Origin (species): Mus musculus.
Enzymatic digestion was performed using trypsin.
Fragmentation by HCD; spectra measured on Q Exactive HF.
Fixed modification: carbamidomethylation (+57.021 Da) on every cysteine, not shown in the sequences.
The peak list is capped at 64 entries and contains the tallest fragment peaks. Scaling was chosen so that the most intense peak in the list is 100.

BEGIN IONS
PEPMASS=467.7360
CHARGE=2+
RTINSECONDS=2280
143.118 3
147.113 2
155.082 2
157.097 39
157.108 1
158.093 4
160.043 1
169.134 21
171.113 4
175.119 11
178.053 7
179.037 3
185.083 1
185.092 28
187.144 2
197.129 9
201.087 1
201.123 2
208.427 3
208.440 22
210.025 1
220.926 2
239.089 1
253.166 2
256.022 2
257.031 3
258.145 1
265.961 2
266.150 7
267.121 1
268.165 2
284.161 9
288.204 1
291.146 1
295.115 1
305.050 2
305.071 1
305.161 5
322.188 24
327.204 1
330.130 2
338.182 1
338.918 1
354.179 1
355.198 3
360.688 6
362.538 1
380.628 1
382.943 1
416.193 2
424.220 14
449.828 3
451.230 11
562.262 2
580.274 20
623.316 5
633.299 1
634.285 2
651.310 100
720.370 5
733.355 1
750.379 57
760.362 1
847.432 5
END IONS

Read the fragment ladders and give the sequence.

Precursor m/z 467.7360 at 2+ works out to 933.457 Da neutral mass.

y fragments, read from the C-terminus, starting with one water and one proton (19.018):
y1 175.119: +156.101 = R
y2 322.188: +147.069 = F
y3 451.230: +129.042 = E
y4 580.274: +129.044 = E
y5 651.310: +71.036 = A
y6 750.379: +99.069 = V
y7 847.432: +97.053 = P
From the last y ion to the whole peptide (MH+): 87.03 = S

b series, reading in from the N-terminus, initial value a proton (1.007):
b2 185.092: +184.085 = a gap that fits P + S (order open)
b3 284.161: +99.069 = V
b4 355.198: +71.037 = A

The match is SPVAEEFR (calculated mass 933.456 Da).

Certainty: 99%
Interpreted peaks: 175.119 y1 +R, 322.188 y2 +F, 451.230 y3 +E, 580.274 y4 +E, 651.310 y5 +A, 750.379 y6 +V, 847.432 y7 +P, 424.220 y7++, 185.092 b2 +SP, 284.161 b3 +V, 355.198 b4 +A, 157.108 y1-H2O, 158.093 y1-NH3, 305.161 y2-NH3, 562.262 y4-H2O, 633.299 y5-H2O, 634.285 y5-NH3, 733.355 y6-NH3, 266.150 b3-H2O, 157.097 a2, 327.204 a4, 143.118 internal-VA-CO, 169.134 internal-PV-CO, 171.113 internal-VA, 197.129 internal-PV, 201.087 internal-AE, 268.165 internal-PVA, 330.130 internal-AEE